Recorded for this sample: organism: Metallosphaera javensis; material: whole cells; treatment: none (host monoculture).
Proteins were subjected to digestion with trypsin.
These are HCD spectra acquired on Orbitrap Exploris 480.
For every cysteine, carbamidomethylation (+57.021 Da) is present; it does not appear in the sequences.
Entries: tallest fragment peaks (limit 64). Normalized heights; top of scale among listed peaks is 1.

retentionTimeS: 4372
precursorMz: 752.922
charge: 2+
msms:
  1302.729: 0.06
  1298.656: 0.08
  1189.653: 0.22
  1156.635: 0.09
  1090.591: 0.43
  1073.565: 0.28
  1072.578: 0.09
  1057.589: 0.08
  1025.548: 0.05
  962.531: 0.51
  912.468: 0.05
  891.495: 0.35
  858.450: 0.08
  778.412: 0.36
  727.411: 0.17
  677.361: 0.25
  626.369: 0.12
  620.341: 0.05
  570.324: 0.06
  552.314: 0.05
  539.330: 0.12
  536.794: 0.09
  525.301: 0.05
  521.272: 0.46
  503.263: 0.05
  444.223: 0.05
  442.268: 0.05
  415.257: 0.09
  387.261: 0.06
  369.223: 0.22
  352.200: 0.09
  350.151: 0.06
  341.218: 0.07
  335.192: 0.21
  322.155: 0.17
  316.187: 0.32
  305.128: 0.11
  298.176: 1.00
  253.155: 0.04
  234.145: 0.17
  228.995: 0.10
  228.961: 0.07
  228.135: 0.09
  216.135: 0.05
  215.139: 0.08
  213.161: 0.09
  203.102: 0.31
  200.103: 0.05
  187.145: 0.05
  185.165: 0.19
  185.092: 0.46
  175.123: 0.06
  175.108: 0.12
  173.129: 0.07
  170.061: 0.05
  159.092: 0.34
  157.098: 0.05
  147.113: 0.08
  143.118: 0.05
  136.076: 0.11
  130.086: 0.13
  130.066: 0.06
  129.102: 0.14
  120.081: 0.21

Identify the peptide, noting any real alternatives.
- TTLVQALTGVWTSK (almost certain, 99%)

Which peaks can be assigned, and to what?
298.176  b3-H2O
962.531  y9
185.092  b2-H2O
521.272  y4
1090.591  y10
778.412  y7
891.495  y8
159.092  imm W
316.187  b3
203.102  b2
1073.565  y10-NH3
677.361  y6
1189.653  y11
335.192  y3
185.165  int. LV-CO
234.145  y2
129.102  y1-H2O
130.086  y1-NH3
175.108  a2
415.257  b4
213.161  int. LV
228.135  int. VQ
1072.578  y10-H2O
536.794  y10-H2O²⁺
147.113  y1
215.139  int. TL
341.218  int. LVQ
1302.729  y12
387.261  a4
503.263  y4-H2O
444.223  int. TGVW
187.145  int. TL-CO
442.268  int. TLVQ
525.301  b5-H2O
157.098  int. GV
200.103  int. QA
216.135  y2-H2O
620.341  y5
Probably co-isolated: ASWFAVHILASDVMTSGIPPR (3+), giving y3 369.223, y5 539.330, y7 727.411, y8 858.450, b8 912.468, b12 1298.656